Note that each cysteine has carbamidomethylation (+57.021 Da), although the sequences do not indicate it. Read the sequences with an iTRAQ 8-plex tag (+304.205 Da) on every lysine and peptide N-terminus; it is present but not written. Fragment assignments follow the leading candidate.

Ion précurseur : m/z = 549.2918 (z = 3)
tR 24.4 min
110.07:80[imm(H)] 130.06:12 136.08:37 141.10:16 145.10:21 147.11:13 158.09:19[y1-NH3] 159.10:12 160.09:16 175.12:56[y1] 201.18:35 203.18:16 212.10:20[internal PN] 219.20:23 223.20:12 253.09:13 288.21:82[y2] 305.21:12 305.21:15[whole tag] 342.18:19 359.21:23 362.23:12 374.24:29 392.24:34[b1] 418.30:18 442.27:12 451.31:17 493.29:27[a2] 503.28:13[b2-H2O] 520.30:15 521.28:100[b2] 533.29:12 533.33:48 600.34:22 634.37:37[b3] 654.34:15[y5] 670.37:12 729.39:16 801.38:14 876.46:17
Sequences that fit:
- SELPNFNHDLR: 0.99
Elemental formula: C65[13C]7H112N21[15N]O22 | Theoretical neutral mass: 1644.8527 Da | Share of listed intensity explained: 49% | Bond coverage: 6 of 10 | From protein: SAM domain-containing protein (SAMD9L, A0ABI7WMZ1) | Position in protein: 114-124 | Neutral mass: 1644.854 Da

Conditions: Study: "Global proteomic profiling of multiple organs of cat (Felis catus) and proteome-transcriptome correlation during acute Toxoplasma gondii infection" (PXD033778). Material from Felis catus was analysed. Recorded for this sample: time: 7 days post-infection. The enzyme used for digestion was trypsin. Note that the instrument was TripleTOF 5600.